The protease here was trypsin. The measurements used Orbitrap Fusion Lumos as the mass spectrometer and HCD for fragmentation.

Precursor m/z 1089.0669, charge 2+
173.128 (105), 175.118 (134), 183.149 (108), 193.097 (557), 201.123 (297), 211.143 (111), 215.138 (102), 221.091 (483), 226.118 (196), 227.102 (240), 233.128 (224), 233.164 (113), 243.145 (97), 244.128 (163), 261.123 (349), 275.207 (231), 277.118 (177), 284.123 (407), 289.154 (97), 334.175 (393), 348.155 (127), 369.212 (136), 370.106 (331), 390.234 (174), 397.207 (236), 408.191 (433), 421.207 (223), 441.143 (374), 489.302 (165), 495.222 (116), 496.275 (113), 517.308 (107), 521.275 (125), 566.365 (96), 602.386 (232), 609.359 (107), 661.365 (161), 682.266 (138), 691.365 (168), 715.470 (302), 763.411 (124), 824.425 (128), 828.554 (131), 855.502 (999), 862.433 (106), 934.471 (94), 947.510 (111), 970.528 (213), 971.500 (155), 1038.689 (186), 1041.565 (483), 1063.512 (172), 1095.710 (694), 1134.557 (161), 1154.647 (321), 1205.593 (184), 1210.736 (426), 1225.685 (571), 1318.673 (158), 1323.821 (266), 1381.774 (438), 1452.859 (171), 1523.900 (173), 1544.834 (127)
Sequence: EFIENYGVAIADGPLAGLTAR - 98%
Mods: none
Formula: C98H153N25O31
Theoretical neutral mass: 2176.1164 Da
Error: +1.3 ppm
Share of listed intensity explained: 24%
Residues the ladder does not order: E1-F2, I3-N5, G7-V8, G13-A16, G17-A20
Explained peaks:
ion	m/z
y(1) +R	175.118
y(5)	517.308
y(9)	855.502
y(10) +D	970.528
y(11) +A	1041.565
y(12) +I	1154.647
y(13) +A	1225.685
y(15) +GV	1381.774
y(16) +Y	1544.834
b(2) +EF	277.118